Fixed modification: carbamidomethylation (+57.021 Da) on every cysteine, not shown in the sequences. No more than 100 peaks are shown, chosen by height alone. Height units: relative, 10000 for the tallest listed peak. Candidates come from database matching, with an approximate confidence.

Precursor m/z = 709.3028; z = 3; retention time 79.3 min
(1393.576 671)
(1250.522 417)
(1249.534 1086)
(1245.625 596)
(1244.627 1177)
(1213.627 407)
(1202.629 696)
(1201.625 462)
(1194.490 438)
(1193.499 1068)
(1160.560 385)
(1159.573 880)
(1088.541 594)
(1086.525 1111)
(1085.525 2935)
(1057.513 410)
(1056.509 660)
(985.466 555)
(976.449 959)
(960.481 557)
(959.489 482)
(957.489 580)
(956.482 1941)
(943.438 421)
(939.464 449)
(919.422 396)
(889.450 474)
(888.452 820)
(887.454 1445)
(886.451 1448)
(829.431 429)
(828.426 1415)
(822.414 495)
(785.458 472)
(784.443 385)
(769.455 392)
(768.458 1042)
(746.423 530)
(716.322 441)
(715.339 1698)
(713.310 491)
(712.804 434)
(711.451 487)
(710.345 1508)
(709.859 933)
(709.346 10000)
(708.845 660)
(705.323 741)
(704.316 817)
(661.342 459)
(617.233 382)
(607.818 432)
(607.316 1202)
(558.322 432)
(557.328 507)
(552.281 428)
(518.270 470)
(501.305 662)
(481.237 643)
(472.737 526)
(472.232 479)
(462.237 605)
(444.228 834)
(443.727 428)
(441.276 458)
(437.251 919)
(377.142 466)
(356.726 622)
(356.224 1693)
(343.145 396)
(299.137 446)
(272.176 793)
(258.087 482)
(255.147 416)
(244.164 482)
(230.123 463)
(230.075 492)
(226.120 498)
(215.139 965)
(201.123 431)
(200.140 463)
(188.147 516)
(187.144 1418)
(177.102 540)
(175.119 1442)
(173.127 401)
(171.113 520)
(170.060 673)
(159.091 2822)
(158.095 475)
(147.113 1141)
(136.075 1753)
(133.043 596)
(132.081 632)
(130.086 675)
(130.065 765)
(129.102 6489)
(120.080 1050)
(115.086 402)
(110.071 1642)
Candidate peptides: {"WADNFVAEGCGGSQEHSFK": "near certain"}
Mods: only the fixed ones
Calculated mass: 2124.8960 Da
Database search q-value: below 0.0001
Species: Mus musculus
Residues whose order the peaks leave open: W1-V6, A7-E8, G9-C10, G12-E15, H16-F18
Identified fragments:
  129.10 y1-H2O
  159.09 imm. W
  110.07 imm. H
  147.11 y1
  1193.50 y11
  120.08 imm. F
  976.45 y9
  130.09 y1-NH3
  1393.58 y13
  133.04 imm. C(cam)
  518.27 y4
  919.42 y8
  617.23 b5-NH3

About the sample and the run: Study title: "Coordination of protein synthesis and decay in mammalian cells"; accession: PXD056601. The analysed material came from Mus musculus. Proteolysis was carried out with trypsin. The instrument in this experiment was Orbitrap Exploris 480; ions were fragmented by HCD.